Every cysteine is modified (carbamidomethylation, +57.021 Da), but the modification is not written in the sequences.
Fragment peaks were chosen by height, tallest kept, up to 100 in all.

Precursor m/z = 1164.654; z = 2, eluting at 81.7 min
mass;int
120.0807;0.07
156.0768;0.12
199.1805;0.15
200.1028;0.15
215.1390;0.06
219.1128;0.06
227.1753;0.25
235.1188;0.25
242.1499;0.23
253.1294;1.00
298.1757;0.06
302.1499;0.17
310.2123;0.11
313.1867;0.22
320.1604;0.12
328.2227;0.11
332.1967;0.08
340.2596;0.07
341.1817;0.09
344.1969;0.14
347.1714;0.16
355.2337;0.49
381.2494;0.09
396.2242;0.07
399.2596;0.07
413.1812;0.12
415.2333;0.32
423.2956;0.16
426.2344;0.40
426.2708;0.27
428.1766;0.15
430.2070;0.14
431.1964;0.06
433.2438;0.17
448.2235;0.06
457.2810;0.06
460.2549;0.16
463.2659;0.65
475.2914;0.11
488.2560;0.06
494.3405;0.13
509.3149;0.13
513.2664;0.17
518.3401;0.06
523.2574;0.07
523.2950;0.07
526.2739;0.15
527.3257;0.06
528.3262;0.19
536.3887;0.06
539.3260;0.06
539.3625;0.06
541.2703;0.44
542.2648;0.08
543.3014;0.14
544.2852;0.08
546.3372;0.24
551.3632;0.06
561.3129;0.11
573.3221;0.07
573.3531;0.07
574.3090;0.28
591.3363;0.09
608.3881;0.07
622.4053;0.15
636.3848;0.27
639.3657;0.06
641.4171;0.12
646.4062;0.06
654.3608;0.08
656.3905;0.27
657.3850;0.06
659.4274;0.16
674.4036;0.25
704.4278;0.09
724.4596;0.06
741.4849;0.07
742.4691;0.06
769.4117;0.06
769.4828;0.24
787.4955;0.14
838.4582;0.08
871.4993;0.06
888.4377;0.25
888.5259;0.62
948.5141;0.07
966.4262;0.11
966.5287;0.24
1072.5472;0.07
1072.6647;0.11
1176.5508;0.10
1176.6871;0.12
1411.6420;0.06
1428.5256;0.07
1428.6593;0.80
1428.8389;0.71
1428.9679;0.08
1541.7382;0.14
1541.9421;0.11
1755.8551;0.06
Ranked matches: {"LLQAFTLLPSGDALPSLQPLPH": "good, 90%"}
Mods: none
Bonds covered: 6 of 21
From protein: Steroid 21-hydroxylase (CYP21A2, P08686)
Residues: 446-467
Organism: Homo sapiens
Order not shown by the fragments: F5-Q18, P19-L20
Peaks accounted for: y1 156.0768 | y2 253.1294 | y4 463.2659 | b2 227.1753 | b3 355.2337 | b4 426.2708 | y2-18 235.1188 | a2 199.1805 | int(LPS) 298.1757 | int(AFT-18) 302.1499 | int(TLL-18) 310.2123 | int(LQA) 313.1867 | int(AFT) 320.1604 | int(TLL) 328.2227 | int(QAF) 347.1714 | int(PSLQ) 426.2344 | int(PSGDA) 428.1766 | int(AFTL) 433.2438 | int(LQAF) 460.2549 | int(FTLL) 475.2914 | imm. F 120.0807

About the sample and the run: The material is from Homo sapiens. Sample details: clinical group: histologically normal; time: adult; material: adrenal gland; extract: SDS-PAGE gel protein fractionation; method: gel fractionation, LTQ Orbitrap Elite; fraction: 14. Peptides were fragmented with HCD.